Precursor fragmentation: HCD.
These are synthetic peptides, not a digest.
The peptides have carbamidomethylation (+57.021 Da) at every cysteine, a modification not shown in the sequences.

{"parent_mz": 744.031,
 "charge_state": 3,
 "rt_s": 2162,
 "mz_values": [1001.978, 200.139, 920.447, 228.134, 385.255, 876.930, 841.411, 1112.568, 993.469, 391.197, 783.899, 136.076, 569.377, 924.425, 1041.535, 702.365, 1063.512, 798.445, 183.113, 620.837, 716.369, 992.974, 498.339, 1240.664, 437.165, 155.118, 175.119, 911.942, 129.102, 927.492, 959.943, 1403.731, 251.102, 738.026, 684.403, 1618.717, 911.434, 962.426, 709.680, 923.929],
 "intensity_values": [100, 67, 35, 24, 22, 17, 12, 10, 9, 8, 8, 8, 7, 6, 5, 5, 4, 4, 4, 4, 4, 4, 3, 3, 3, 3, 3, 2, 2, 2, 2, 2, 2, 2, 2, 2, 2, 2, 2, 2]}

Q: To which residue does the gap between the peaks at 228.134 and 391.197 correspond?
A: The match is tyrosine (Y): gap 163.063, residue mass 163.063.

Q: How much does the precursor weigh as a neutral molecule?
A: Neutral mass: 2229.071 Da; formula: (m/z − 1.00728) × 3.

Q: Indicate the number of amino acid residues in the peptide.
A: 19 residues.

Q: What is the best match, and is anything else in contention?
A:
1. NIYSADYYKANENDAIPIR (almost certain)

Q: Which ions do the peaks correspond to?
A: 175.119 y1, 385.255 y3, 498.339 y4, 569.377 y5, 684.403 y6, 798.445 y7, 927.492 y8, 1041.535 y9, 1112.568 y10, 1240.664 y11, 620.837 y11++, 1403.731 y12, 702.365 y12++, 783.899 y13++, 841.411 y14++, 876.930 y15++, 920.447 y16++, 1001.978 y17++, 228.134 b2, 391.197 b3, 911.434 y16-H2O++, 992.974 y17-H2O++, 993.469 y17-NH3++, 200.139 a2, 738.026 precursor-H2O+++, 251.102 internal YS, 437.165 internal YSAD, 136.076 imm(Y), 911.942 y16-H2O++ isotope

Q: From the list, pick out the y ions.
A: y1, y3, y4, y5, y6, y7, y8, y9, y10, y11, y12, y13, y14, y15, y16 and y17.

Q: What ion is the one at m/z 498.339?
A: The annotation at m/z 498.339 is y4, which stands for the last 4 residues (IPIR), charge 1+.

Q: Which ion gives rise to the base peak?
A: The signal at m/z 1001.978 is annotated y17++: the last 17 residues (YSADYYKANENDAIPIR), charge 2+.

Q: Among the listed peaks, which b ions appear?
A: b2 and b3.